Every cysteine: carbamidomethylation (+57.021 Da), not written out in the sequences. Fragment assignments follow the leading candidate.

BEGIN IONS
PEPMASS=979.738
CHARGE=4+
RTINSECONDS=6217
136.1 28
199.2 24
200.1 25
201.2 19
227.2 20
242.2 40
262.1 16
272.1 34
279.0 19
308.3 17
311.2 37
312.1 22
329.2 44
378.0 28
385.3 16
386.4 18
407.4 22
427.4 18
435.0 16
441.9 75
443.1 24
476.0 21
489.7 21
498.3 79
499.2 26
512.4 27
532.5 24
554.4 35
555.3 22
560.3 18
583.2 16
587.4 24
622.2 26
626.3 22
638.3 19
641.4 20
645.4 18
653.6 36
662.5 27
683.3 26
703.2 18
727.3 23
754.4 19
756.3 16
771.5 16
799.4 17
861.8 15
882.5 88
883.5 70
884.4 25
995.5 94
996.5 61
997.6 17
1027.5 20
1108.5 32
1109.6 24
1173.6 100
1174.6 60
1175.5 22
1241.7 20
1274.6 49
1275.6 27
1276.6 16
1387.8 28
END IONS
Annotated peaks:
ion	m/z
Imm-Y	136.1
y2	262.1
b3	308.3
b7 2+	378.0
b8 2+	441.9
b9 2+	498.3
y4	512.4
b5	554.4
y10 2+	587.4
y5	626.3
b12 2+	662.5
b6	683.3
y6	727.3
b7	754.4
b8	882.5
b9	995.5
b9 isotope	996.5
b10	1108.5
b10 isotope	1109.6
y10	1173.6
y10 isotope	1174.6
y11	1274.6
y11 isotope	1275.6
y12	1387.8
Candidates, best first:
1. IGHFVEAQILQSLGVDYVDESEVLTPADYTNHIDK - 90%
Modifications: none; Bonds covered: 15 of 34; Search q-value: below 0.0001; Source protein: Pyridoxal 5'-phosphate synthase subunit PdxS (pdxS, A0QWG8); Order not fixed by the main ion series: I1-H3, F4-V5, Q11-S12, L13-V23, P26-Y29, H32-I33, D34-K35

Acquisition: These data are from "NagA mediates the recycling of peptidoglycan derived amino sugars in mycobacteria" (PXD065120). Sample origin: Mycolicibacterium smegmatis. Whole-cell proteomics of Mycobacterium smegmatis wild type and a nagA deletion mutant grown in 7H9 medium to mid-exponential phase. The study asks how loss of the GlcNAc-6-P deacetylase NagA changes cell wall related protein abundance. Experimental condition: material: whole cells; medium: Middlebrook 7H9; time: mid-exponential phase (OD600 0.8); genotype: wild type. Digestion protease: trypsin. The experiment used Orbitrap Fusion as its mass spectrometer. Fragment m/z values are accurate only to about 0.5.